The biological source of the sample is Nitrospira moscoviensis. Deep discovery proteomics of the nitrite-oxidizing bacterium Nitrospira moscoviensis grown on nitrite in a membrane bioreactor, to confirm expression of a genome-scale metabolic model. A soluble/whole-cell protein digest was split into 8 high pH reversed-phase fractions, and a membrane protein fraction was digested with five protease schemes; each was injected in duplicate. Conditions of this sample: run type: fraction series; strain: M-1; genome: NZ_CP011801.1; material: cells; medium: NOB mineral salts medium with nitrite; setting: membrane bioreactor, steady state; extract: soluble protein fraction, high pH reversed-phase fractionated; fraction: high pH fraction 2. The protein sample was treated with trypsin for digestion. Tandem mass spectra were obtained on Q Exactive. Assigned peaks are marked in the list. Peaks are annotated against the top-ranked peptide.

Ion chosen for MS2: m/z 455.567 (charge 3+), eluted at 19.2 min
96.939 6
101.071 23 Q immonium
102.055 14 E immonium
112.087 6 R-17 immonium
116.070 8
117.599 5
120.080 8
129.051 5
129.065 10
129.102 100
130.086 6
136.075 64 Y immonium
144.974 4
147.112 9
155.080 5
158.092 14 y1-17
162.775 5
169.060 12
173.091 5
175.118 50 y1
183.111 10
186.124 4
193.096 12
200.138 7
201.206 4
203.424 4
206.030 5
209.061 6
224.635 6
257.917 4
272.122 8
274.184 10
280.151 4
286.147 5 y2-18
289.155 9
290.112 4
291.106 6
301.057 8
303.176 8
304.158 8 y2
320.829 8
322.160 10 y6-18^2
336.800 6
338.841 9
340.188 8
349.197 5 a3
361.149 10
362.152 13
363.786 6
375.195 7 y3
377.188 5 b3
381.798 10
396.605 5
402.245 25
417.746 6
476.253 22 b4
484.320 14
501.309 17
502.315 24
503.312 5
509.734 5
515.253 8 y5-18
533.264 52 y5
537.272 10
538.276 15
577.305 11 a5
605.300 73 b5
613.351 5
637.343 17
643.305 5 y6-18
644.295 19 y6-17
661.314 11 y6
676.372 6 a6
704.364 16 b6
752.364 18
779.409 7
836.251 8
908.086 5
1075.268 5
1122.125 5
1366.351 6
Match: GRYVEVQGTAER (confidence 99%)
Modifications: none; Molecular formula: C57H93N19O20; Calculated monoisotopic mass: 1363.6844 Da; Backbone bonds with an ion: 8 of 11; Protein match: Ribonuclease PH (rph, A0A0K2GCU8); Taxon: Nitrospira moscoviensis; Precursor neutral mass: 1363.679 Da; Residues the ladder does not order: G1-Y3, G8-T9